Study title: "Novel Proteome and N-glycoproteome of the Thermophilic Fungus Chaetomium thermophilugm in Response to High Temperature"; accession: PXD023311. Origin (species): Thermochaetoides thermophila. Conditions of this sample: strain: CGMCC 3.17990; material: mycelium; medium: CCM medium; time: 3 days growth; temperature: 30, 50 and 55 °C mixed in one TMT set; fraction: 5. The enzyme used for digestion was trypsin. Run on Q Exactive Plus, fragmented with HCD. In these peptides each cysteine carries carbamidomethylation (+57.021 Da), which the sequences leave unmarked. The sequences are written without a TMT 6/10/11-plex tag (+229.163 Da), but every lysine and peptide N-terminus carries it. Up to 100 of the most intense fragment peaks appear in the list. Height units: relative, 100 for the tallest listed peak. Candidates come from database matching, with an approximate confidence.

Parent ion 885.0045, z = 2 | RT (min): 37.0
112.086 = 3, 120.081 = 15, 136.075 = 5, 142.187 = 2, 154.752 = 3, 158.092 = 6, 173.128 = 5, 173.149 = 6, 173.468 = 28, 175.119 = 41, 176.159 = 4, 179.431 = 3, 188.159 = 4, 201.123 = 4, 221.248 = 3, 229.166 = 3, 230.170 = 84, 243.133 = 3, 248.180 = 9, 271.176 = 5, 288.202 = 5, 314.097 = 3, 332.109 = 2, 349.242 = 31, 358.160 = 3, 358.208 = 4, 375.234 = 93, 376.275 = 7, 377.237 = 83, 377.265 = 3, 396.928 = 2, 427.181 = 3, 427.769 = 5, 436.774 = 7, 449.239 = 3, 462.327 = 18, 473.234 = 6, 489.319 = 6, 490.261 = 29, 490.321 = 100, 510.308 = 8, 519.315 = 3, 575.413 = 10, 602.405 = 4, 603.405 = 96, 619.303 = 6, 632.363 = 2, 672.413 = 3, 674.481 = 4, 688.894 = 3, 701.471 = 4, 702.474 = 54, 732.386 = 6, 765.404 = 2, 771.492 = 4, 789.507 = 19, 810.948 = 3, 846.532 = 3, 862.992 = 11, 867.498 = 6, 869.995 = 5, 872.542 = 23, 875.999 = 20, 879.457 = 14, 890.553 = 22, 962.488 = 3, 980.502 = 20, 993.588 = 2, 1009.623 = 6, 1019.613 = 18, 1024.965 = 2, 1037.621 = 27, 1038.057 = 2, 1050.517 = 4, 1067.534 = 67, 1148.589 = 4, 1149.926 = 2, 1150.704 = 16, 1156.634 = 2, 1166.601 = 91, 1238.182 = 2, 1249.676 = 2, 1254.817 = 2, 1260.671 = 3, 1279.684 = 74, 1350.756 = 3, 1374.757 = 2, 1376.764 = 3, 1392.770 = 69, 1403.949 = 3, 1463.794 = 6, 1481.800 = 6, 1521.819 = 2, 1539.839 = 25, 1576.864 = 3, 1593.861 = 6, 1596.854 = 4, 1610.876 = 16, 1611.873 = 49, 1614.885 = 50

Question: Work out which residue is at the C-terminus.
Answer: It is arginine (R).

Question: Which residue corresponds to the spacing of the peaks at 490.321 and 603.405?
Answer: The gap amounts to 113.084; the matching residue is leucine or isoleucine (L/I) at residue mass 113.084.

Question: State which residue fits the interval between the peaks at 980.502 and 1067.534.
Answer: The residue matching the gap of 87.032 is serine (S), residue mass 87.032.

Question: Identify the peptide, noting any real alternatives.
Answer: FLIVSTFLEDSIR - 0.99

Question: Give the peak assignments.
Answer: 490.32 [b2]; 603.41 [b3]; 375.23 [y3]; 1166.60 [y10]; 230.17 [cleaved tag]; 377.24 [b1]; 1279.68 [y11]; 1392.77 [y12]; 1067.53 [y9]; 702.47 [b4]; 175.12 [y1]; 349.24 [a1]; 490.26 [y4]; 1037.62 [b7]; 872.54 [b6-18]; 890.55 [b6]; 980.50 [y8]; 876.00 [prec-18^2]; 789.51 [b5]; 1019.61 [b7-18]; 462.33 [a2]; 1150.70 [b8]; 120.08 [imm F]; 879.46 [y7]; 575.41 [a3]; 473.23 [y4-17]; 732.39 [y6]; 1463.79 [b11-18]; 1481.80 [b11]; 1009.62 [a7]; 619.30 [y5]; 158.09 [y1-17]; 288.20 [y2]; 271.18 [y2-17]; 173.13 [internal SI-28]; 201.12 [internal SI]; 674.48 [a4]; 1050.52 [y9-17]; 771.49 [b5-18]; 1148.59 [y10-18]; 358.21 [y3-17]; 449.24 [internal STFL]; 1576.86 [b12-18]; 314.10 [internal EDS-18]; 358.16 [internal LED]; 243.13 [internal LE]; 1376.76 [b10-18]; 112.09 [imm R-17]; 962.49 [y8-18]; 332.11 [internal EDS]; 1374.76 [y12-18]